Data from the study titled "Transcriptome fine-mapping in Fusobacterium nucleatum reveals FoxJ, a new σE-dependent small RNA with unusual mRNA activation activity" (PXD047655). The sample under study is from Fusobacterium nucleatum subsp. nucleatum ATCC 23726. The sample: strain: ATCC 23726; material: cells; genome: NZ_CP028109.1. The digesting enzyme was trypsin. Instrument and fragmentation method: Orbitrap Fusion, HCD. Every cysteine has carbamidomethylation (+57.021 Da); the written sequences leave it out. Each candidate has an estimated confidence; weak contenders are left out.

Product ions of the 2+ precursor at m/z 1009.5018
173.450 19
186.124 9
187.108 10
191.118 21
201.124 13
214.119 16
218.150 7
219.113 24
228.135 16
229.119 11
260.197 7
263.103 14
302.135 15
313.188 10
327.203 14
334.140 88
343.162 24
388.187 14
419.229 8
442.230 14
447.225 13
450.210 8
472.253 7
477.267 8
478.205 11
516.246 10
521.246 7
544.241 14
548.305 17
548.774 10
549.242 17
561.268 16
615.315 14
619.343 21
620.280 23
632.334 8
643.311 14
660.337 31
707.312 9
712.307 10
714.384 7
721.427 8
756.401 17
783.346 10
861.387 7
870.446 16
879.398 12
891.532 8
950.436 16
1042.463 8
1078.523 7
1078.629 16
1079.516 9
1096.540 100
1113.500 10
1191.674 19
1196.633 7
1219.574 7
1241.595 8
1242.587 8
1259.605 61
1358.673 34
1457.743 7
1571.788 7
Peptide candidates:
* AFDLNVVYPENHAASTAAK: 0.99
Bond coverage: 13 of 18; Protein match: R-phenyllactate dehydratase, medium subunit (fldB, D5RC20); Taxon: Fusobacterium nucleatum; Neutral mass: 2016.989 Da; Order not fixed by the main ion series: A1-F2, P9-E10, S15-A17, A18-K19
Annotation: 186.124: NV-CO internal, 191.118: a2+, 201.124: y2-NH3+, 214.119: NV internal, 218.150: y2+, 219.113: b2+, 228.135: LN internal, 229.119: DL internal, 263.103: FD internal, 313.188: NVV internal, 327.203: LNV internal, 334.140: b3+, 343.162: DLN internal, 419.229: a4+, 442.230: DLNV internal, 447.225: b4+, 477.267: y5+, 478.205: PENH internal, 544.241: b5-NH3+, 548.305: y6+, 548.774: y11++, 549.242: PENHA internal, 561.268: b5+, 619.343: y7+, 620.280: PENHAA internal, 643.311: b6-NH3+, 660.337: b6+, 756.401: y8+, 870.446: y9+, 1078.523: y11-H2O+, 1079.516: y11-NH3+, 1096.540: y11+, 1241.595: y12-H2O+, 1242.587: y12-NH3+, 1259.605: y12+, 1358.673: y13+, 1457.743: y14+, 1571.788: y15+